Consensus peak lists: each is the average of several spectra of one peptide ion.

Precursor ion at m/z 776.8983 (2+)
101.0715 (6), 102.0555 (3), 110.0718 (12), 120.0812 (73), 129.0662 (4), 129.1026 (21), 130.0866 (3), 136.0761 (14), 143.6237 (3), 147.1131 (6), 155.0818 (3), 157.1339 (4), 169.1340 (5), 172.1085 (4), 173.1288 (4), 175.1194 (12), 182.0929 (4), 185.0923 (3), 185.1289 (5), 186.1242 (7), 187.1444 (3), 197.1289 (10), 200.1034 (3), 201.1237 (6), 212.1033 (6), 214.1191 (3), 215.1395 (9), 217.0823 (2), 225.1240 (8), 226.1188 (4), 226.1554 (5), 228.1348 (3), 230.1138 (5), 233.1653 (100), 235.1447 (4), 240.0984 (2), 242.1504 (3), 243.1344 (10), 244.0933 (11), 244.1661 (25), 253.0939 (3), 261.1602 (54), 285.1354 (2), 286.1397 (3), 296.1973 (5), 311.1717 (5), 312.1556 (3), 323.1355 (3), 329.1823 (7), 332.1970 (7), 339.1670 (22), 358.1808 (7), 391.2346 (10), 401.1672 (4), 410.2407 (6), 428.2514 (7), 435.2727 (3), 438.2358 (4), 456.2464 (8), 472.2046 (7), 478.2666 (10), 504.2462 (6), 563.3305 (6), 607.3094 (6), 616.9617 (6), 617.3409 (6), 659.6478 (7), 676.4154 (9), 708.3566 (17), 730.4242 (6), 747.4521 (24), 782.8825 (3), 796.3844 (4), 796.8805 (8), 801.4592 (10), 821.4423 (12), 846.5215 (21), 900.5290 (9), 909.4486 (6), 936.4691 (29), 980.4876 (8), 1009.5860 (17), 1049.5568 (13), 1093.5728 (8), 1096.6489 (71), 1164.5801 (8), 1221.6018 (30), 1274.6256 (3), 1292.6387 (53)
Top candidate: FLAGDIDITESFPK (high, 99%)
Matched intensity: 55% | Bonds covered: 12 of 13 | Order not fixed by the main ion series: F1-L2
Ion assignments:
internal AG-CO 101.0715
imm(E) 102.0555
imm(F) 120.0812
internal AG 129.0662
y1-H2O 129.1026
y1-NH3 130.0866
y1 147.1131
internal LA-CO 157.1339
internal LA 185.1289
internal IT-CO 187.1444
internal IT-H2O 197.1289
internal IT 215.1395
internal ES 217.0823
y2-H2O 226.1554
a2 233.1653
internal LAG 242.1504
internal AGD 244.0933
y2 244.1661
b2 261.1602
internal GDI 286.1397
b3 332.1970
y3 391.2346
internal GDID 401.1672
y4 478.2666
b5 504.2462
y5 607.3094
y6 708.3566
y7 821.4423
y8 936.4691
y9 1049.5568
y10 1164.5801
y11 1221.6018
y12-H2O 1274.6256
y12 1292.6387

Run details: Source organism: Escherichia coli. MS2 fragmentation method: HCD.